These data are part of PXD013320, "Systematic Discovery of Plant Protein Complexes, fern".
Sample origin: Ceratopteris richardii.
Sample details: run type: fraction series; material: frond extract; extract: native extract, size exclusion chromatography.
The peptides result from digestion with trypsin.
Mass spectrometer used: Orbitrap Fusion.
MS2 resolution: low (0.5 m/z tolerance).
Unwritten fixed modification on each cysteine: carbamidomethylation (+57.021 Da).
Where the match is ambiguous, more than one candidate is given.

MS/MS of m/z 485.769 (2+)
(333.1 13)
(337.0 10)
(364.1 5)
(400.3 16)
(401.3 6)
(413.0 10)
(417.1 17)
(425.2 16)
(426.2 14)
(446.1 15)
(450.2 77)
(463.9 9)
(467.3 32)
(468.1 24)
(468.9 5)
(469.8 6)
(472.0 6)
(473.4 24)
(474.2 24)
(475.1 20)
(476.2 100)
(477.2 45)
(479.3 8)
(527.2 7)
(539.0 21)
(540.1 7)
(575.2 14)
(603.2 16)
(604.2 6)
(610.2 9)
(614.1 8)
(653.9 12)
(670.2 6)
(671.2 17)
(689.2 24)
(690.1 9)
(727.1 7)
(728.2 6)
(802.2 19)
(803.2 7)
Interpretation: APLNELSAR - 99%
Organism: Ceratopteris richardii
Precursor neutral mass: 969.523 Da
Stretches of unproven order: S7-R9
Marked peaks:
- y8(2+), 450.2
- y6, 689.2
- y7, 802.2
- y6-18, 671.2
- y4, 446.1
- y5, 575.2
- y3, 333.1
- y6 13C, 690.1
- a6, 610.2
- y7 13C, 803.2